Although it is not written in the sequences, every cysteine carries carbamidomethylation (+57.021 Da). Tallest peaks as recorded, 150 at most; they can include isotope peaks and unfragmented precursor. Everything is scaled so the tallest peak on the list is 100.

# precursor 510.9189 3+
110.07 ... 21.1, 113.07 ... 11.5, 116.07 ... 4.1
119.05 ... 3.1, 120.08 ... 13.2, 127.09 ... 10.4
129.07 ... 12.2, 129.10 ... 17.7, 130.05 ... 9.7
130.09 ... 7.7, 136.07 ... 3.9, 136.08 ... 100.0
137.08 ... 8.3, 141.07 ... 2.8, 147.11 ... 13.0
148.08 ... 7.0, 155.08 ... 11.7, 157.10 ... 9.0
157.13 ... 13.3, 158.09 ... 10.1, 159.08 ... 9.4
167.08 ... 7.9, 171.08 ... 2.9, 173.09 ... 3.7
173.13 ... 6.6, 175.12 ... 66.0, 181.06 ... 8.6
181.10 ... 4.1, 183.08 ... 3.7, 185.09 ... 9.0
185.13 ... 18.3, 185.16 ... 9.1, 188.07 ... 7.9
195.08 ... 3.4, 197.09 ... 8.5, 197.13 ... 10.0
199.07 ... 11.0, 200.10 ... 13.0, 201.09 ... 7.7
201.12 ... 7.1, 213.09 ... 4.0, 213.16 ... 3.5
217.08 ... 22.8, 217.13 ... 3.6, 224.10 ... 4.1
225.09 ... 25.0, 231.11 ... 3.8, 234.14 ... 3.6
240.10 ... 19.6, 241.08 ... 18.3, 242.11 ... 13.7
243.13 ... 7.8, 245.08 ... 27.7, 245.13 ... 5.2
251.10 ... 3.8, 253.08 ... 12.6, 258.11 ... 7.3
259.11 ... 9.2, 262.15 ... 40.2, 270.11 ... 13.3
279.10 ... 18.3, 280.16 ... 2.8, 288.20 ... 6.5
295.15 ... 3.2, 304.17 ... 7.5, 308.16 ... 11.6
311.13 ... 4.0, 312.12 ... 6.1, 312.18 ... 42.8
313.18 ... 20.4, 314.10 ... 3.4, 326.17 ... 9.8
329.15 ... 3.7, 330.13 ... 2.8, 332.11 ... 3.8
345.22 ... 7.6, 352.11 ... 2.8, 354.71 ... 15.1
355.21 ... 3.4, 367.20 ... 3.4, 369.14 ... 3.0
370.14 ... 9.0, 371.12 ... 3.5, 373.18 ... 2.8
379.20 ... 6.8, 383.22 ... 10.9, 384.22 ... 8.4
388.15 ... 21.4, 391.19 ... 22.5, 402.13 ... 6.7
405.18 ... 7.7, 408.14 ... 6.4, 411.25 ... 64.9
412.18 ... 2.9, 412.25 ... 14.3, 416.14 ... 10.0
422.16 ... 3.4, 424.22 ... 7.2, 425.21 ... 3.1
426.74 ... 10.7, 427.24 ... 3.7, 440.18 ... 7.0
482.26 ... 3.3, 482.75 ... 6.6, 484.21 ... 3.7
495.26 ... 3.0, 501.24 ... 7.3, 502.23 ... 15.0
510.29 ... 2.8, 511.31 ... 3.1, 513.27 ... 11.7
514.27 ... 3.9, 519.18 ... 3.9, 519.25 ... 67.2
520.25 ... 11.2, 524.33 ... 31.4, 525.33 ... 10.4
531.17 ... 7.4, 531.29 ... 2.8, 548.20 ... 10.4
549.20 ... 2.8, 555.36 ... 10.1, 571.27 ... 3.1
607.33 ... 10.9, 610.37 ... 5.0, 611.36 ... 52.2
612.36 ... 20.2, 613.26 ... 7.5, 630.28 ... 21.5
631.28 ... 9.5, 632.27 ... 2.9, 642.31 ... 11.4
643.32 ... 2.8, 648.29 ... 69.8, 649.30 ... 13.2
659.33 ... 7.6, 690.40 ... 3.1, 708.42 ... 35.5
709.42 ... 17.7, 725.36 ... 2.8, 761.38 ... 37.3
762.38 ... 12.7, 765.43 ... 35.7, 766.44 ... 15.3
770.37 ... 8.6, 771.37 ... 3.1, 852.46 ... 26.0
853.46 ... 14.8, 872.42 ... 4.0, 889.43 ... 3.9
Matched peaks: 175.12 (y1 +R); 262.15 (y2 +S); 391.19 (y3 +E); 519.25 (y4 +Q); 648.29 (y5 +E); 761.38 (y6 +L); 889.43 (y7 +Q); 185.13 (b2 +LA); 313.18 (b3 +Q); 513.27 (b5 +AE); 642.31 (b6 +E); 770.37 (b7 +Q); 158.09 (y1-NH3); 245.13 (y2-NH3); 373.18 (y3-H2O); 501.24 (y4-H2O); 502.23 (y4-NH3); 630.28 (y5-H2O); 872.42 (y7-NH3); 367.20 (b4-NH3); 495.26 (b5-H2O); 157.13 (a2); 311.13 (internal QAE-H2O); 312.12 (internal AEE-H2O); 329.15 (internal QAE); 330.13 (internal AEE); 514.27 (b5 M+1); 520.25 (y4 M+1); 643.32 (b6 M+1); 649.30 (y5 M+1); 762.38 (y6 M+1); 771.37 (b7 M+1)
Possible sequences:
1. LAQAEEQLEQESR, high, 99%
Calculated mass: 1529.7322 Da
Intensity explained: 28%
Cleavages seen: 10 of 12
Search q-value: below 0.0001
Protein match: Myosin-14 (Myh14, Q6URW6)
Residues: 1844-1856
Observed mass: 1529.735 Da

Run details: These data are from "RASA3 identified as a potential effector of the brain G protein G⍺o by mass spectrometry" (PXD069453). Sample origin: Mus musculus. Digest: trypsin. Note that the instrument was Q Exactive Plus.